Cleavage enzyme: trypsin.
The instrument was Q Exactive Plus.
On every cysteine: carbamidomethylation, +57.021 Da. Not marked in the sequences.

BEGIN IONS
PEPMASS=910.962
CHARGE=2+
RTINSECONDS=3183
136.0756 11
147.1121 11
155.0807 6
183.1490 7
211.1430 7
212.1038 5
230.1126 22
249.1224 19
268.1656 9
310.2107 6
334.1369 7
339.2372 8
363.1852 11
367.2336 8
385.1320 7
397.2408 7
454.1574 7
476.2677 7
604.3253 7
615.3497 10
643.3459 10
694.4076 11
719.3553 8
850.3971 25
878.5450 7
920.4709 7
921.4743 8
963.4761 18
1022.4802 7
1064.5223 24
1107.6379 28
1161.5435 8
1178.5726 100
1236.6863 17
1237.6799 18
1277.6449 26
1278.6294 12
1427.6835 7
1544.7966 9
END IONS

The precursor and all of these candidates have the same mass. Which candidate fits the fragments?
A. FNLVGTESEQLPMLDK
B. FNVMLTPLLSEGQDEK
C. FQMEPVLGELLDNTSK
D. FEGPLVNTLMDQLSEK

Option D. b and y ions matched in the spectrum: 1 for A, 1 for B, 2 for C and 13 for D.

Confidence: 0.99
What each peak is:
147.11 y1
363.19 y3
476.27 y4
604.33 y5
719.36 y6
850.40 y7
963.48 y8
1064.52 y9
1178.57 y10
1277.64 y11
1544.80 y14
334.14 b3
643.35 b6
1161.54 y10-17
249.12 a2
615.35 a6
155.08 internal GP
183.15 internal PL-28
211.14 internal PL
268.17 internal GPL
310.21 internal PLV
367.23 internal GPLV